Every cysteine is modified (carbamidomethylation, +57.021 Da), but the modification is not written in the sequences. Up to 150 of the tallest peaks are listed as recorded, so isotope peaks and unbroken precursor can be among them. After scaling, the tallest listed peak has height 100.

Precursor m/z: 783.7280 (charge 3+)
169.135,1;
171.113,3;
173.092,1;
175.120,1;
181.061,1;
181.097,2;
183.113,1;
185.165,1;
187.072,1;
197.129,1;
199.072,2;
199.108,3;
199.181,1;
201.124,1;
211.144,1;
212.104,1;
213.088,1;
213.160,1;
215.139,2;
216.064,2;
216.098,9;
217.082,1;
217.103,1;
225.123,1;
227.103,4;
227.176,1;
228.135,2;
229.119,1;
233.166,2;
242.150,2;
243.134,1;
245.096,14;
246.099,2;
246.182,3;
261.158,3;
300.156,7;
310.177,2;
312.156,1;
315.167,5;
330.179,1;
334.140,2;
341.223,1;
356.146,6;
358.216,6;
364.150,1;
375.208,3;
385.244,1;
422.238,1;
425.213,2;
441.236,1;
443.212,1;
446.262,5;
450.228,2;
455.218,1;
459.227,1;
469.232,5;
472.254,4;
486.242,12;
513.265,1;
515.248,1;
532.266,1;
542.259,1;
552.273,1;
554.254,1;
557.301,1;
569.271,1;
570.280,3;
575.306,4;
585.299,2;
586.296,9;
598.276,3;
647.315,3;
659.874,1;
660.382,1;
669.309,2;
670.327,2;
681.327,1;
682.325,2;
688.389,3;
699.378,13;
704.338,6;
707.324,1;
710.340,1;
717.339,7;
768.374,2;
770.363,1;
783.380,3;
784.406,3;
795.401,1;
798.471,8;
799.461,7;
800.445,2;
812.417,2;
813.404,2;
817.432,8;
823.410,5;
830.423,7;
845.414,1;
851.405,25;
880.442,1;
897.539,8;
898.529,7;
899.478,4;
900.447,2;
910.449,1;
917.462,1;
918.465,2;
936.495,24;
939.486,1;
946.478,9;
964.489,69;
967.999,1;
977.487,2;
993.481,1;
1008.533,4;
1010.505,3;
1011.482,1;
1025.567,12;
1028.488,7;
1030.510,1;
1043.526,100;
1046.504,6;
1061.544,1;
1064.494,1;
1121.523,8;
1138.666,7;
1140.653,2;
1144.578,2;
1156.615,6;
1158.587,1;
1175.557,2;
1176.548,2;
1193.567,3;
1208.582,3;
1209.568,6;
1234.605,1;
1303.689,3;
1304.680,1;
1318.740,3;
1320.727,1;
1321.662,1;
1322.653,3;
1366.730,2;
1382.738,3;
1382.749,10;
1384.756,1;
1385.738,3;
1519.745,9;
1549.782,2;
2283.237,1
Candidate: TNVATTELSEFLPEEIEAEVK - confident, 99%
Mods: none | Calculated mass: 2348.1635 Da | Intensity explained: 37% | Bond coverage: 14 of 20 | Order not shown by the fragments: T1-N2, A4-E7, A18-E19, V20-K21
Peak assignments: 199.072 b2-NH3, 216.098 b2, 217.103 b2 M+1, 246.182 y2, 300.156 int(AEV), 315.167 b3, 356.146 int(PEE), 358.216 int(FLP), 364.150 int(SEF), 443.212 int(EIEA), 446.262 y4, 469.232 int(LPEE), 513.265 y9-H2O++, 575.306 y5, 598.276 int(PEEIE), 669.309 int(PEEIEA), 688.389 y6, 717.339 b7, 812.417 b8-H2O, 813.404 b8-NH3, 817.432 y7, 830.423 b8, 917.462 b9, 946.478 y8, 1028.488 b10-H2O, 1043.526 y9, 1046.504 b10, 1156.615 y10, 1175.557 b11-H2O, 1176.548 b11-NH3, 1193.567 b11, 1303.689 y11, 1519.745 y13

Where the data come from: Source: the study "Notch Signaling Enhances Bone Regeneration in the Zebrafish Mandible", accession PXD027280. Biological source: Danio rerio. The sample: material: regenerating mandible tissue. Digestion was done with trypsin. Tandem mass spectra were obtained on Q Exactive HF. Note that fragments of known charge are reported as if singly charged.